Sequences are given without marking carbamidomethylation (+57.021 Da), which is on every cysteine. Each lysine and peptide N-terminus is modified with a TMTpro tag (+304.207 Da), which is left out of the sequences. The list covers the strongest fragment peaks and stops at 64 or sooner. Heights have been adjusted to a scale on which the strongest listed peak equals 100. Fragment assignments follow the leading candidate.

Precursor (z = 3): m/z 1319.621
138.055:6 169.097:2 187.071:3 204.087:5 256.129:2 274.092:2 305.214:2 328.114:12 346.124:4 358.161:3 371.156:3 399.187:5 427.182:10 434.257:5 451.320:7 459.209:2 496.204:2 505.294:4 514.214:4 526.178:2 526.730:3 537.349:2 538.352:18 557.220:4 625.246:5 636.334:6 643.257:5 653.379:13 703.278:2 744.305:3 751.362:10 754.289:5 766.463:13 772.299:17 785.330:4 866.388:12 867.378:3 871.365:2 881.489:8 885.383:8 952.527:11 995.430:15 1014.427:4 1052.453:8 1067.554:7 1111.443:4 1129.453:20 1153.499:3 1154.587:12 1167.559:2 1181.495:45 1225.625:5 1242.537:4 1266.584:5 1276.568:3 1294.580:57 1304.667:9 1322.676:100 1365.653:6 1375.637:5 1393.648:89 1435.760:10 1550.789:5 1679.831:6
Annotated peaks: [(451.320, "y1 +K"), (538.352, "y2 +S"), (653.379, "y3 +D"), (766.463, "y4 +L"), (881.489, "y5 +D"), (952.527, "y6 +A"), (1067.554, "y7 +D"), (1154.587, "y8 +S"), (1225.625, "y9 +A"), (1322.676, "y10 +P"), (1435.760, "y11 +L"), (1550.789, "y12 +D"), (1679.831, "y13 +E"), (434.257, "b1 +E"), (505.294, "b2 +A"), (636.334, "b3 +M"), (751.362, "b4 +D"), (866.388, "b5 +D"), (995.430, "b6 +E"), (1052.453, "b7 +G"), (1181.495, "b8 +E"), (1294.580, "b9 +L"), (1393.648, "b10 +V"), (1304.667, "y10-H2O"), (1167.559, "y19-H2O^2+"), (1276.568, "b9-H2O"), (1375.637, "b10-H2O"), (1153.499, "a8"), (1266.584, "a9"), (1365.653, "a10"), (169.097, "PA internal"), (187.071, "EG internal"), (256.129, "PAS internal"), (328.114, "PDD internal"), (346.124, "SEE internal"), (358.161, "IED internal"), (371.156, "PASD internal"), (427.182, "VPDD internal"), (459.209, "SEEI internal"), (514.214, "PDDVS internal"), (557.220, "PASDAD internal"), (643.257, "PDDVSE internal"), (305.214, "tag ion")]
Putative IDs:
1. EAMDDEGELVPDDVSEEIEDLPASDADLDSK (confidence 99%)
Calculated monoisotopic mass: 3955.8389 Da
Matched intensity: 84%
Bonds covered: 23 of 30
Observed mass: 3955.841 Da
Stretches of unproven order: P11-I18

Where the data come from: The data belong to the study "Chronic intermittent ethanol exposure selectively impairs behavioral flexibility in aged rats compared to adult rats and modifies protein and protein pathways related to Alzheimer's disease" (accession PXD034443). The sample material stems from Rattus norvegicus. Sample details: material: hippocampus; time: young adult (8 weeks old at start); tmt mix: ethanol gavage and water gavage rats; fraction: 22. Enzyme used for proteolysis: trypsin. The mass spectrometer used for acquisition was Q Exactive HF.